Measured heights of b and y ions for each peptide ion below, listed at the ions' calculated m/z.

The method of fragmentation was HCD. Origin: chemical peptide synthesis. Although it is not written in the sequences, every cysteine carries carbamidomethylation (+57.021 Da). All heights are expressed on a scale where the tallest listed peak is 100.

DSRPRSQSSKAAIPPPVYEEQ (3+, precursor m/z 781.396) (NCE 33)
(147.076, 72) y1
(203.066, 2) b2
(276.119, 12) y2
(359.167, 6) b3
(405.162, 3) y3
(565.289, 7) b10²⁺
(568.225, 4) y4
(600.808, 11) b11²⁺
(636.326, 55) b12²⁺
(692.868, 100) b13²⁺
(741.395, 28) b14²⁺
(764.346, 4) y6
(789.921, 15) b15²⁺
(838.447, 11) b16²⁺
(861.399, 17) y7
(887.982, 40) b17²⁺
(958.452, 23) y8
(969.513, 13) b18²⁺
(1034.035, 18) b19²⁺
(1098.556, 8) b20²⁺
(1384.729, 6) b13

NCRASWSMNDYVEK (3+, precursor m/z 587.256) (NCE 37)
(147.113, 65) y1
(216.095, 5) b3²⁺
(251.613, 4) b4²⁺
(275.081, 19) b2
(276.155, 66) y2
(375.224, 59) y3
(388.169, 4) b6²⁺
(431.182, 34) b3
(497.205, 3) b8²⁺
(502.219, 26) b4
(538.287, 64) y4
(589.251, 100) b5
(653.314, 37) y5
(767.357, 92) y6
(775.330, 35) b6
(862.362, 56) b7
(898.398, 47) y7
(985.430, 40) y8
(993.403, 6) b8
(1222.473, 5) b10

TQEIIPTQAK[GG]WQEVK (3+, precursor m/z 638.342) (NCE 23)
(147.113, 5) y1
(230.114, 56) b2
(246.181, 6) y2
(359.156, 18) b3
(375.224, 3) y3
(466.253, 3) y6²⁺
(472.240, 16) b4
(501.772, 5) y7²⁺
(503.282, 4) y4
(565.801, 2) y8²⁺
(585.324, 14) b5
(612.833, 1) b10²⁺
(664.852, 100) y10²⁺
(689.362, 11) y5
(721.394, 30) y11²⁺
(777.936, 15) y12²⁺
(783.425, 1) b7
(842.457, 60) y13²⁺
(911.483, 1) b8
(931.500, 5) y6
(1002.537, 7) y7
(1130.595, 2) y8
(1328.696, 9) y10